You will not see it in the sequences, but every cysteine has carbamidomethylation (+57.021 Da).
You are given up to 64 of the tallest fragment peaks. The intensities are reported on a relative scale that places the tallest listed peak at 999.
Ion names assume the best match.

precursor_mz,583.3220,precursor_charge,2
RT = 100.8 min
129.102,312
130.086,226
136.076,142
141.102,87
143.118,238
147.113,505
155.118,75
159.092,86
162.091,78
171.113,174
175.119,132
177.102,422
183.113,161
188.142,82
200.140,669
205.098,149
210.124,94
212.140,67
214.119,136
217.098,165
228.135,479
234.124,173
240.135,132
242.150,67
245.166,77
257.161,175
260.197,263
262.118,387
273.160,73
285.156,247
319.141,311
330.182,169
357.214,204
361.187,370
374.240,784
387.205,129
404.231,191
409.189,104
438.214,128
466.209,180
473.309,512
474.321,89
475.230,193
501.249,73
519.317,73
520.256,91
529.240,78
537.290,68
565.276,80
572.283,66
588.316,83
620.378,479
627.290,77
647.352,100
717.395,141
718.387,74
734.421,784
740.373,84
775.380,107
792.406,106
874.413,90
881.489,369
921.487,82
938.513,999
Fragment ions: 129.102: y1-H2O | 130.086: y1-NH3 | 143.118: int(GL-CO) | 147.113: y1 | 171.113: int(GL) | 177.102: int(GF-CO) | 200.140: a3 | 205.098: int(GF) | 210.124: b3-H2O | 214.119: int(VN) | 228.135: b3 | 234.124: int(FN-CO) | 257.161: a4 | 260.197: y2 | 262.118: int(FN) | 285.156: b4 | 319.141: int(GFN) | 357.214: y3-NH3 | 361.187: int(NFV) | 374.240: y3 | 409.189: int(FNF) | 466.209: int(GFNF) | 473.309: y4 | 475.230: int(NFVN) | 529.240: b6-NH3 | 620.378: y5 | 717.395: y6-NH3 | 734.421: y6 | 775.380: b8-NH3 | 792.406: b8 | 881.489: y7 | 921.487: y8-NH3 | 938.513: y8
Call: GGLGFNFVNIK [almost certain]
Elemental formula: C55H84N14O14
Theoretical neutral mass: 1164.6291 Da
Matched intensity: 77%
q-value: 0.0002
Source protein: Uncharacterized protein (A0A8R1WF36)
Location: 87-97
Taxon: Bombyx mori
Residues whose order the peaks leave open: G1-L3

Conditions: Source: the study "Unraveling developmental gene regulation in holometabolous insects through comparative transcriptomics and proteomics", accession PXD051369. The sample is from Bombyx mori. Recorded for this sample: material: whole animal; time: egg, freshly laid (white); stage: egg. Enzyme used for proteolysis: trypsin. Spectra from Orbitrap Exploris 480, fragmentation method HCD.